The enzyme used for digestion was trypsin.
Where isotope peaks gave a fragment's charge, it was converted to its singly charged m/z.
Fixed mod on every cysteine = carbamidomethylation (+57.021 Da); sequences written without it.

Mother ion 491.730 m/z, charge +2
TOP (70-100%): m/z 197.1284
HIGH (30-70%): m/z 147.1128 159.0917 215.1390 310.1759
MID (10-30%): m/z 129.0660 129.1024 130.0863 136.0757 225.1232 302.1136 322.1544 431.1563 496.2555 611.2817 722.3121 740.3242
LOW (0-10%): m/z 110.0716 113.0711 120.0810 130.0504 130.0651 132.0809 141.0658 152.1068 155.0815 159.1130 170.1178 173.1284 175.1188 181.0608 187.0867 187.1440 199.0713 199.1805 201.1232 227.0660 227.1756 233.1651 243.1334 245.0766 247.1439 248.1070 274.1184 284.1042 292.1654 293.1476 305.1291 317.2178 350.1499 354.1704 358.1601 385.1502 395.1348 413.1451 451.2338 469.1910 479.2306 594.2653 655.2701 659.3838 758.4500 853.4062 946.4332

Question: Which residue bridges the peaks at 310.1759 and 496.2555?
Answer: A gap of 186.0796 fits tryptophan (W), residue mass 186.0793.

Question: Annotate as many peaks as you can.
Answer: {"129.1024": "y1-H2O", "130.0863": "y1-NH3", "136.0757": "imm Y", "147.1128": "y1", "159.0917": "imm W", "215.1390": "a2", "225.1232": "b2-H2O", "227.0660": "internal ED-H2O", "243.1334": "b2", "245.0766": "internal ED", "274.1184": "internal DW-CO", "292.1654": "y2-H2O", "293.1476": "y2-NH3", "302.1136": "internal DW", "310.1759": "y2", "322.1544": "internal WY-CO", "350.1499": "internal WY", "358.1601": "internal LED", "413.1451": "internal EDW-H2O", "431.1563": "internal EDW", "469.1910": "b4-H2O", "479.2306": "y3-NH3", "496.2555": "y3", "611.2817": "y4", "655.2701": "b5-H2O", "722.3121": "y5-H2O", "740.3242": "y5", "853.4062": "y6"}

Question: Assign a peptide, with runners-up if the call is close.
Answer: {"ELEDWYK": "almost certain, 99%"}